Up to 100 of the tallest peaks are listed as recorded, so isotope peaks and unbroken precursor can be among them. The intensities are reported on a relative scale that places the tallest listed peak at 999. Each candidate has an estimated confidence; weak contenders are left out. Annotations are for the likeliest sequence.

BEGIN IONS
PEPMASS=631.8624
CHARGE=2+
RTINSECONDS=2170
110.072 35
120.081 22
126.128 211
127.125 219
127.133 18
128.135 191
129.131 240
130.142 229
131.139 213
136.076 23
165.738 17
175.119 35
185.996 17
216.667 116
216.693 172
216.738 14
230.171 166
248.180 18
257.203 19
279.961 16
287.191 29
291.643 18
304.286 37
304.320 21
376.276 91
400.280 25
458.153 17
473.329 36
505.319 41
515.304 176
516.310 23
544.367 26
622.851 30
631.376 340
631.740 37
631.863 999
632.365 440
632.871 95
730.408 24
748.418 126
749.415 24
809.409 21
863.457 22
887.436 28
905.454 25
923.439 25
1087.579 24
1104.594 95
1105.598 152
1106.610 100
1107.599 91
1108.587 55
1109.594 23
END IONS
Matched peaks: 376.276 (y1 +K(+229.16)), 505.319 (y2 +E), 748.418 (y4 +GW), 863.457 (y5 +D), 287.191 (b1 +(+229.16)-G), 400.280 (b2 +L), 515.304 (b3 +D), 887.436 (b6 +GWE), 730.408 (y4-H2O), 622.851 (precursor-H2O++), 631.863 (precursor++), 230.171 (cleaved tag), 126.128 (tag reporter), 127.125 (tag reporter), 127.133 (tag reporter), 128.135 (tag reporter), 129.131 (tag reporter), 130.142 (tag reporter), 131.139 (tag reporter), 516.310 (b3 iso1), 632.365 (precursor++ iso1), 632.871 (precursor++ iso2), 749.415 (y4 iso1)
Assignment: (+229.16)-GLDGWEK(+229.16) [95%]
Theoretical neutral mass: 1261.7072 Da
Precursor mass error: +2.4 ppm
Intensity explained: 69%
Bonds covered: 5 of 6
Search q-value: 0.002
Observed mass: 1261.710 Da

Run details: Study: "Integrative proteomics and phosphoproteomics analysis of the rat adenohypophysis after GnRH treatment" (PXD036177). The sample analysed here came from Rattus norvegicus. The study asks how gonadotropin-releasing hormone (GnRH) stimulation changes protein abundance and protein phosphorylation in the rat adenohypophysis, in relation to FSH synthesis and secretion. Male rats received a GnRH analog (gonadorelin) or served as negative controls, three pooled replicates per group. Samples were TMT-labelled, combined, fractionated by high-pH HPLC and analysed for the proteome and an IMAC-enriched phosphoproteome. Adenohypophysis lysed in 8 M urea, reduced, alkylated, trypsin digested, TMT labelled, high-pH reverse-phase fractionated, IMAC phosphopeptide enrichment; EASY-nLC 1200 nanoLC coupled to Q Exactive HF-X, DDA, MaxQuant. Conditions of this sample: material: adenohypophysis; multiplexed conditions: negative control and GnRH (gonadorelin) treated. Protein digestion was performed with trypsin. Note that fragmentation was by HCD.